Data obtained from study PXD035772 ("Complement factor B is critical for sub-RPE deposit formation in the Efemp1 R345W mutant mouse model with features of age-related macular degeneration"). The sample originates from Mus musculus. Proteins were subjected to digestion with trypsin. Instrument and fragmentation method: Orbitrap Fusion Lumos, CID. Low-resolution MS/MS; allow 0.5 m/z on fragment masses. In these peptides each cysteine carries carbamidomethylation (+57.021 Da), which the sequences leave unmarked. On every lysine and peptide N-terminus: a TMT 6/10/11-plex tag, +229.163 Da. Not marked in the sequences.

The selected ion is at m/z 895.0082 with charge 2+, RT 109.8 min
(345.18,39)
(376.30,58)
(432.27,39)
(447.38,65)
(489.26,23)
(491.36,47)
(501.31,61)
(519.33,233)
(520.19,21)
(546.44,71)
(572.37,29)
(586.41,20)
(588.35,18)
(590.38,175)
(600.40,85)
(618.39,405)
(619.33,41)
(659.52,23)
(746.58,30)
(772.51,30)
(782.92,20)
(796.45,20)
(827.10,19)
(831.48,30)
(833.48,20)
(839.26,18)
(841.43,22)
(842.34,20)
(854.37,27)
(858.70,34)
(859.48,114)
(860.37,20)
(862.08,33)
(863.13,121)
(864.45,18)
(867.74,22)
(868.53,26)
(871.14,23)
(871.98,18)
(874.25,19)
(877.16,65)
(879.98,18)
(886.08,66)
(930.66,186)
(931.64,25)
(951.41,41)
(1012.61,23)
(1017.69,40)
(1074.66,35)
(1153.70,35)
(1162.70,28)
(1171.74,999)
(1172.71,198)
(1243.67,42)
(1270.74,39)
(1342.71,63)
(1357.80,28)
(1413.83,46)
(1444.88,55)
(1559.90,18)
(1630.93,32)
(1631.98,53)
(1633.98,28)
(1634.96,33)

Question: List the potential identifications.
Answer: DSSVPGSPSSIVAK 99%

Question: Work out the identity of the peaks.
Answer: y(1) = 376.30; y(2) = 447.38; y(3) = 546.44; y(4) = 659.52; y(5) = 746.58; y(6) = 833.48; y(7) = 930.66; y(8) = 1017.69; y(9) = 1074.66; y(10) = 1171.74; y(10)^2+ = 586.41; y(11) = 1270.74; y(12) = 1357.80; y(13) = 1444.88; b(1) = 345.18; b(2) = 432.27; b(3) = 519.33; b(4) = 618.39; b(6) = 772.51; b(7) = 859.48; b(11) = 1243.67; b(12) = 1342.71; b(13) = 1413.83; y(10)-H2O = 1153.70; b(3)-H2O = 501.31; b(4)-H2O = 600.40; b(7)-H2O = 841.43; a(3) = 491.36; a(4) = 590.38; a(7) = 831.48; precursor-H2O^2+ = 886.08; b(3) M+1 = 520.19; b(4) M+1 = 619.33; b(7) M+1 = 860.37; y(7) M+1 = 931.64; y(10) M+1 = 1172.71

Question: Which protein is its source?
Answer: Dematin (Dmtn, Q9WV69), residues 20 to 33.

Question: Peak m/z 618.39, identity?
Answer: It is b(4) at m/z 618.39: the first 4 residues (DSSV), charge 1+.

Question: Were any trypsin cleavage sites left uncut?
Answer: There are none.

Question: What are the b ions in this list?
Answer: b1, b2, b3, b4, b6, b7, b11, b12 and b13.